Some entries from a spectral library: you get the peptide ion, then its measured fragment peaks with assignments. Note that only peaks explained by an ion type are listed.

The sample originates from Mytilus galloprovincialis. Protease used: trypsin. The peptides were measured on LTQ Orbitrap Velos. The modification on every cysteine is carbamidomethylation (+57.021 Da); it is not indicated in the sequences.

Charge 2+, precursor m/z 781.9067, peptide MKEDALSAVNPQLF
[120.0820,37] imm F
[166.0870,51] y1+
[240.1350,46] int(SAV-H2O)
[258.1460,43] int(SAV)
[260.1440,47] b2+
[279.1720,57] y2+
[316.1150,67] int(EDA)
[339.2050,100] int(PQL)
[340.1640,56] int(NPQ)
[389.1890,29] b3+
[487.2580,35] y4-NH3+
[504.2160,29] b4+
[504.2840,37] y4+
[575.2510,31] b5+
[688.3370,53] b6+
[775.3650,32] b7+
[846.4070,74] b8+
[945.4790,43] b9+
[1059.5170,33] b10+
Reliability: near certain